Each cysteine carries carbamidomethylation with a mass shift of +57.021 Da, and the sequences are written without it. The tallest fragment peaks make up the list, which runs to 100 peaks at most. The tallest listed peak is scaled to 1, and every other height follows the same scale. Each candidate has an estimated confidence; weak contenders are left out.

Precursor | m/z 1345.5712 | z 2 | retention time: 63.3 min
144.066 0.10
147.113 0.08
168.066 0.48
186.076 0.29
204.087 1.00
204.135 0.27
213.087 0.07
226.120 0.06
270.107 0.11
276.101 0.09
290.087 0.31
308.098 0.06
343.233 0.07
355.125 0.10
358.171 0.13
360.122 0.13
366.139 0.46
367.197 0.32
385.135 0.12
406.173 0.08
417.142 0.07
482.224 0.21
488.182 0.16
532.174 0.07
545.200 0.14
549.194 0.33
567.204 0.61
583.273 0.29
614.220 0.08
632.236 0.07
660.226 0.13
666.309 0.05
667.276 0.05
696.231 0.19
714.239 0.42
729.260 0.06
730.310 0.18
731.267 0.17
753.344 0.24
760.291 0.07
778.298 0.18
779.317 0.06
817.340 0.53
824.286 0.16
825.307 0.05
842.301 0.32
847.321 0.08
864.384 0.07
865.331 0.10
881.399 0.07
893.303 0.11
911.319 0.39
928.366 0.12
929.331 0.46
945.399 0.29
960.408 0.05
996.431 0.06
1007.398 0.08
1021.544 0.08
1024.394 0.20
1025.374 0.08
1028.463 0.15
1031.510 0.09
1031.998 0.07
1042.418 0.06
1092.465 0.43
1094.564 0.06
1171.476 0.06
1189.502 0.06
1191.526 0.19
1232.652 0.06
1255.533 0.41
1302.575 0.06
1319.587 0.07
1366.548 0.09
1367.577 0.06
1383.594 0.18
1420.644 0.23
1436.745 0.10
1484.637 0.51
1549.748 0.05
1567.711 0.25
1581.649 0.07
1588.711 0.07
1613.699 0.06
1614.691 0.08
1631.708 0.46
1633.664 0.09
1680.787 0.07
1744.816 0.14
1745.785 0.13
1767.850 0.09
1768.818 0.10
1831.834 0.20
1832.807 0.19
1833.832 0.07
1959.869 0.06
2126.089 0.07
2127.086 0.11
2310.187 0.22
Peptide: QADGPDM(+15.99)QSLFTQYFQSM(+15.99)TDYGK 0.99
Molecular formula: C116H168N28O42S2; Mass error: -1.3 ppm; Explained intensity: 53%; Cleavages seen: 15 of 22; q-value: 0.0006; Taxon: Mus musculus; Observed mass: 2689.128 Da; Residues whose order the peaks leave open: Q1-M7, S9-L10
What each peak is:
ion	m/z
y1	147.11
y2	204.14
internal PD	213.09
internal DGP	270.11
internal M(+15.99)Q	276.10
b4-NH3	355.13
internal PDM(+15.99)	360.12
y3	367.20
internal DGPD	385.14
internal GPDM(+15.99)	417.14
y4	482.22
internal PDM(+15.99)Q	488.18
b6-NH3	567.20
y5	583.27
y6-CH4SO	666.31
b7-NH3	714.24
y6	730.31
b7	731.27
y7-CH4SO	753.34
y7	817.34
b8-NH3	842.30
y14-NH3++	864.38
y8-CH4SO	881.40
y8-NH3	928.37
b9-NH3	929.33
y8	945.40
y9-CH4SO	1028.46
b10-NH3	1042.42
y9	1092.47
y10-CH4SO	1191.53
y10	1255.53
y11-CH4SO	1319.59
y11	1383.59
y12-CH4SO	1420.64
y12	1484.64
y13-CH4SO	1567.71
b14-NH3	1581.65
y13-H2O	1613.70
y13-NH3	1614.69
y13	1631.71
y14-CH4SO	1680.79
y15	1831.83
y16	1959.87

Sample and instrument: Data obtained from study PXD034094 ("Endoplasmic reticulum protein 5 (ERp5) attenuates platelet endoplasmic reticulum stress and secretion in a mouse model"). Material from Mus musculus was analysed. Sample details: genotype: wild type; material: platelet releasate; treatment: thrombin 0.5 U/ml; time: 5 min; sex: male. The enzyme used for digestion was trypsin. Precursors were fragmented using HCD; instrument: Q Exactive HF.